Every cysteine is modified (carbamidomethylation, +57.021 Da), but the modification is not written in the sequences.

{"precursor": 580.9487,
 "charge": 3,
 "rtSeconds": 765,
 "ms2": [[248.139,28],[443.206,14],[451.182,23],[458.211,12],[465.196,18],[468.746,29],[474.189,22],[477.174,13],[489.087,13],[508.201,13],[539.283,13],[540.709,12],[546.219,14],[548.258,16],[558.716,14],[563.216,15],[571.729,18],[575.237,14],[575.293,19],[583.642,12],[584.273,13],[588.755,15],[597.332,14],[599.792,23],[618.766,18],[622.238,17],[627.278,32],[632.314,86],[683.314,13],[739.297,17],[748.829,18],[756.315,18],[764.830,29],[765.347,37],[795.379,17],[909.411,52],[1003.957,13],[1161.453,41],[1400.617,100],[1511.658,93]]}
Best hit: VLQFSQENYGYQHK - very high
Mods: none
Chemical formula: C79H113N21O24
Explained intensity: 45%
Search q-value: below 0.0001
Measured neutral mass: 1739.824 Da
Annotated peaks: y4 at 575.29; y10-NH3++ at 618.77; y10++ at 627.28; y5 at 632.31; y12++ at 764.83; y6 at 795.38; y7 at 909.41; y11 at 1400.62; y12-NH3 at 1511.66

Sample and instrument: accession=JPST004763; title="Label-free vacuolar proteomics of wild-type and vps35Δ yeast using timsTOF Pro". Organism: Saccharomyces cerevisiae. Vacuoles were isolated from wild-type and vps35 deletion Saccharomyces cerevisiae grown to stationary phase and analysed by label-free proteomics. The aim was to identify retromer cargoes that accumulate in vacuoles when the retromer subunit Vps35 is missing. The sample: strain: BY4741; material: isolated vacuoles; genotype: vps35 deletion; time: stationary phase. The digestion used trypsin. The experiment used timsTOF Pro as its mass spectrometer.